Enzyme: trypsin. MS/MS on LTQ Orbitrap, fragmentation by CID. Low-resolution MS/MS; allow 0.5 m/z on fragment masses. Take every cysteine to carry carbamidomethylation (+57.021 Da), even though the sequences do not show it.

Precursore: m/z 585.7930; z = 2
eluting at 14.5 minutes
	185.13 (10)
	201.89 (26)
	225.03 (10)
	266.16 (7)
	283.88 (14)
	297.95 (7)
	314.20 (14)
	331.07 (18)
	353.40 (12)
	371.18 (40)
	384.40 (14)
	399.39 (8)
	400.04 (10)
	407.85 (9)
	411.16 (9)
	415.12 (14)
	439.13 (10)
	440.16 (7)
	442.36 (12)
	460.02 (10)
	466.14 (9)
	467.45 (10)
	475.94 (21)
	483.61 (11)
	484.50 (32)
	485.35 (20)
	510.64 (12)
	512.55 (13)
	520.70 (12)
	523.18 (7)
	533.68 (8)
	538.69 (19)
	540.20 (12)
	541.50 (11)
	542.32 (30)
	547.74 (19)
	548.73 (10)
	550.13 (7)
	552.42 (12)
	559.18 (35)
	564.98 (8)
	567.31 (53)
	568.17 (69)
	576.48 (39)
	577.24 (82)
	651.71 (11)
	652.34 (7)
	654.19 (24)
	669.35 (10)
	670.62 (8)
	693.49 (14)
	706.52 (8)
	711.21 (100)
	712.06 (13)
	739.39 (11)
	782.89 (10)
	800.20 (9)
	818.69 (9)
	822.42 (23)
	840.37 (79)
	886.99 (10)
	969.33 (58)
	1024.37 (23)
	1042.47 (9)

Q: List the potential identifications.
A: SNEEGGILSHK
Match probability: 99%

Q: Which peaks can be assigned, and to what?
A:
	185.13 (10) [none]
	201.89 (26) [b2]
	225.03 (10) [none]
	266.16 (7) [y2-H2O]
	283.88 (14) [y2]
	297.95 (7) [none]
	314.20 (14) [none]
	331.07 (18) [b3]
	353.40 (12) [none]
	371.18 (40) [y3]
	384.40 (14) [none]
	399.39 (8) [none]
	400.04 (10) [none]
	407.85 (9) [none]
	411.16 (9) [none]
	415.12 (14) [none]
	439.13 (10) [none]
	440.16 (7) [none]
	442.36 (12) [none]
	460.02 (10) [b4]
	466.14 (9) [y4-H2O]
	467.45 (10) [none]
	475.94 (21) [none]
	483.61 (11) [none]
	484.50 (32) [none]
	485.35 (20) [none]
	510.64 (12) [none]
	512.55 (13) [none]
	520.70 (12) [none]
	523.18 (7) [none]
	533.68 (8) [none]
	538.69 (19) [none]
	540.20 (12) [none]
	541.50 (11) [none]
	542.32 (30) [y10++]
	547.74 (19) [none]
	548.73 (10) [none]
	550.13 (7) [none]
	552.42 (12) [none]
	559.18 (35) [none]
	564.98 (8) [none]
	567.31 (53) [none]
	568.17 (69) [none]
	576.48 (39) [prec-H2O++]
	577.24 (82) [none]
	651.71 (11) [none]
	652.34 (7) [none]
	654.19 (24) [y6]
	669.35 (10) [none]
	670.62 (8) [none]
	693.49 (14) [none]
	706.52 (8) [none]
	711.21 (100) [y7]
	712.06 (13) [y7 iso1]
	739.39 (11) [none]
	782.89 (10) [none]
	800.20 (9) [b8]
	818.69 (9) [none]
	822.42 (23) [none]
	840.37 (79) [y8]
	886.99 (10) [none]
	969.33 (58) [y9]
	1024.37 (23) [b10]
	1042.47 (9) [none]

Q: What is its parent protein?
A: Cell fate regulator YaaT (PSP1 superfamily) (C8U37_11617, A0A2T5IFQ9), residues 51 to 61.

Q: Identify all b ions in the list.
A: b2, b3, b4, b8 and b10.

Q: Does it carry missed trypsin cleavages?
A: No missed sites.